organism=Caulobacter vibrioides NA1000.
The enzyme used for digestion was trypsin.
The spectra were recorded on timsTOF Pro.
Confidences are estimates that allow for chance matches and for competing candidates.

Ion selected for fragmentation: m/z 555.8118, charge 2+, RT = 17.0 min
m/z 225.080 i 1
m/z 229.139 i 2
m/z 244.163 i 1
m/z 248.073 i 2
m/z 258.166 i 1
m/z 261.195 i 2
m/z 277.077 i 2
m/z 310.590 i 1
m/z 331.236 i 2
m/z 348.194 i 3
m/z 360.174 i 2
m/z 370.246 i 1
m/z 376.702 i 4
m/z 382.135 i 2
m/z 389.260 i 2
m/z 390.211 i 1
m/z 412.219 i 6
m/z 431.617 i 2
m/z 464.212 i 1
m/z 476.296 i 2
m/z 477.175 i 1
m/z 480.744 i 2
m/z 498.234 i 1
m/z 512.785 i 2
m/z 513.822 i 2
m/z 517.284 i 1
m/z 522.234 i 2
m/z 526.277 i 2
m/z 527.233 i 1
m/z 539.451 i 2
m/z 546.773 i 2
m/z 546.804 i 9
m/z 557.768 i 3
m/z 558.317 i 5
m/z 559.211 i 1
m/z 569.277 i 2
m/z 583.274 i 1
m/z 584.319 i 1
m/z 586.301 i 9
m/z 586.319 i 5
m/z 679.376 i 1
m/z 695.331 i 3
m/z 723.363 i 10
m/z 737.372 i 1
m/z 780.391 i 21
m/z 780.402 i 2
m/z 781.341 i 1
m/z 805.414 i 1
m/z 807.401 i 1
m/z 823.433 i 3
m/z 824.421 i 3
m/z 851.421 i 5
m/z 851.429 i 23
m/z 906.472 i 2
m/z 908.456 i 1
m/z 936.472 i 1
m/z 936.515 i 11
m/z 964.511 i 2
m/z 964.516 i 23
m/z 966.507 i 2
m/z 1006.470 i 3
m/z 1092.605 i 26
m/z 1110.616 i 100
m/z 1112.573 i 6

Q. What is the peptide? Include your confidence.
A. {"RPGFGAHGALK": "confident, 99%"}

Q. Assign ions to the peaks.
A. 331.24 y3+, 586.32 b6+, 723.36 b7+, 780.39 b8+, 851.43 b9+, 964.51 b10+, 370.25 y4-H2O+, 569.28 b6-NH3+, 558.32 a6+, 823.43 a9+, 936.52 a10+, 546.80 parent-H2O++, 1110.62 parent+

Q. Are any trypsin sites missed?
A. No missed sites.

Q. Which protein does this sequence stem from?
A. Dioxygenase (CCNA_00815, A0A0H3C6L9), residues 121 to 131.

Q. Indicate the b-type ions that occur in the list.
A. b6, b7, b8, b9 and b10.

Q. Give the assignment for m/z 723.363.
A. For m/z 723.363, the assignment is b7+: the first 7 residues (RPGFGAH), charge 1+.